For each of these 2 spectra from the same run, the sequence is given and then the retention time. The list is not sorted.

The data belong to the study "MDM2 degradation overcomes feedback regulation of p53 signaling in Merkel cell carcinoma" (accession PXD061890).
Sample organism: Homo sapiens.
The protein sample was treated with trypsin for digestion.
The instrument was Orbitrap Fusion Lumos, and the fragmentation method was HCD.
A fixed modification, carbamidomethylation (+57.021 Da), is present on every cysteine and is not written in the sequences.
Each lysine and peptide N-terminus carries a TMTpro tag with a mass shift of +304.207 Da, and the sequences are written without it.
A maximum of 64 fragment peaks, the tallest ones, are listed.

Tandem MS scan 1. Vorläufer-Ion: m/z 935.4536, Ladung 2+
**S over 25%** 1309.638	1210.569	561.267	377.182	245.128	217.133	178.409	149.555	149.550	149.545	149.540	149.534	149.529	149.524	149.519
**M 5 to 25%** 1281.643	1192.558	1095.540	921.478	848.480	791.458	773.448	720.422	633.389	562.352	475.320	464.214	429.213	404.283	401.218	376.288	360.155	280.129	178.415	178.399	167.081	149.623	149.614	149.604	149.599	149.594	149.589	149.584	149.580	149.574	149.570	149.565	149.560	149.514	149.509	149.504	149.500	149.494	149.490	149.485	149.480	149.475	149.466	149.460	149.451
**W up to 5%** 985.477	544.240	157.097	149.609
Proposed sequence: VASASAGSCDVPSPFN [99%]
Ions assigned:
y2	280.13
y3	377.18
y4	464.21
y5	561.27
b1	404.28
b2	475.32
b3	562.35
b4	633.39
b5	720.42
b6	791.46
b7	848.48
b9	1095.54
b10	1210.57
b11	1309.64
y3-NH3	360.16
y5-NH3	544.24
b6-H2O	773.45
b10-H2O	1192.56
a1	376.29
a11	1281.64
int(PSPF)	429.21
Elution time: 44.5 minutes

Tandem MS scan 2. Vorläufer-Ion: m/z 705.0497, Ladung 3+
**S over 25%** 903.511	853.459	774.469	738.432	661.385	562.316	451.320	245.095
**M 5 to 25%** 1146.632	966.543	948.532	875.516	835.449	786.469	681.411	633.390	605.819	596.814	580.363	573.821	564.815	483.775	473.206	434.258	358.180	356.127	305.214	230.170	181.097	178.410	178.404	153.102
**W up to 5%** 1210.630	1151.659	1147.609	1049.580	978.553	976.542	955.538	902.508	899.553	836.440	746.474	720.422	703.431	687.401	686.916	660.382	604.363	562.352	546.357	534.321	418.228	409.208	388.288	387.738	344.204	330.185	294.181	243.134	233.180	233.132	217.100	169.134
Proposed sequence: EQVLEPM[+15.9949]LN[+0.9840]GTEK [90%]; or EQVLEP[+15.9949]MLN[+0.9840]GTEK [10%]
Ions assigned for the first candidate:
y1	451.32
y2	580.36
y3	681.41
y4	738.43
y5	853.46
y6	966.54
y6²⁺	483.78
y8	1210.63
y8²⁺	605.82
b1	434.26
b2	562.32
b3	661.39
b4	774.47
b5	903.51
b7	1147.61
y2-H2O	562.35
y4-H2O	720.42
y5-H2O	835.45
y5-NH3	836.44
y5-H2O²⁺	418.23
y6-H2O	948.53
y7-CH4SO	1049.58
y8-CH4SO	1146.63
y8-CH4SO²⁺	573.82
y8-H2O²⁺	596.81
a2	534.32
a3	633.39
a4	746.47
a5	875.52
int(PM[+15.9949]-CO)	217.10
int(LE)	243.13
int(PM[+15.9949])	245.10
int(PM[+15.9949]L)	358.18
int(PM[+15.9949]LN[+0.9840])	473.21
intact tag	305.21
Elution time: 40.5 minutes